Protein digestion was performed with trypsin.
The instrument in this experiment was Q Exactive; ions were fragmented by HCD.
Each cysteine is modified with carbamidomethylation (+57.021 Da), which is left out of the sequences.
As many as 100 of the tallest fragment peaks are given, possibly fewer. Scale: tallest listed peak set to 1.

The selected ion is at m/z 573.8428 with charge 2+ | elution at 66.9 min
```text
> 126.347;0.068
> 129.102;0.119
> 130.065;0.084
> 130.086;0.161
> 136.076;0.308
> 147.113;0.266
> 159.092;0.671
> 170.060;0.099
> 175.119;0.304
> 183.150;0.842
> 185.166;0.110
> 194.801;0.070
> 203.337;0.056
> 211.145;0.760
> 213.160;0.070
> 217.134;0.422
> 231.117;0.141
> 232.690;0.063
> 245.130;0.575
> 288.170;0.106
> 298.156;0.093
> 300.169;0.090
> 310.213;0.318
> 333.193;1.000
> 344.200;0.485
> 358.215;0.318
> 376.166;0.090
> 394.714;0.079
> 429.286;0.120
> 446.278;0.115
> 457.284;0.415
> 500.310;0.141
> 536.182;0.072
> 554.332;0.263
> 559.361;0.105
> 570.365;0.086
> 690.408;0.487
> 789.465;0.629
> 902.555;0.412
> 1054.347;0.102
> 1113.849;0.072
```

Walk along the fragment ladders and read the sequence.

Neutral precursor mass: 1145.671 Da, from m/z 573.8428 at charge 2+.

y series, read from the C-terminus, beginning at water plus a proton (19.018):
y1 147.113: +128.095 = K
y2 333.193: +186.080 = W
y3 446.278: +113.085 = L/I
y4 559.361: +113.083 = L/I
y5 690.408: +131.047 = M
y6 789.465: +99.057 = V
y7 902.555: +113.090 = L/I
Gap between the last y ion and the whole peptide (MH+): 244.12 = a gap, perhaps F + P, or L/I + M

b ladder (N-terminus first), start = proton (1.007):
b2 245.130: +244.123 = a gap, perhaps F + P, or L/I + M
b3 358.215: +113.085 = L/I
b4 457.284: +99.069 = V

Putting the steps together: [gap 244.123]LVMLLWK. This is not a full sequence. Mass does not tell L from I, so L stands for either.

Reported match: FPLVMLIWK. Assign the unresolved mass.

244.123: FP, 244.121 by calculation
Total: 1145.667 Da calculated, 1145.671 Da from the precursor.

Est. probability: 0.99
Identified fragments: 129.102 (y(1)-18), 130.086 (y(1)-17), 147.113 (y(1)), 159.092 (W immonium), 183.150 (PL-28 internal), 185.166 (LV-28 internal), 211.145 (PL internal), 213.160 (LV internal), 217.134 (a(2)), 231.117 (VM internal), 245.130 (b(2)), 300.169 (IW internal), 310.213 (PLV internal), 333.193 (y(2)), 344.200 (LVM internal), 358.215 (b(3)), 429.286 (a(4)), 446.278 (y(3)), 457.284 (b(4)), 500.310 (y(8)^2), 559.361 (y(4)), 690.408 (y(5)), 789.465 (y(6)), 902.555 (y(7))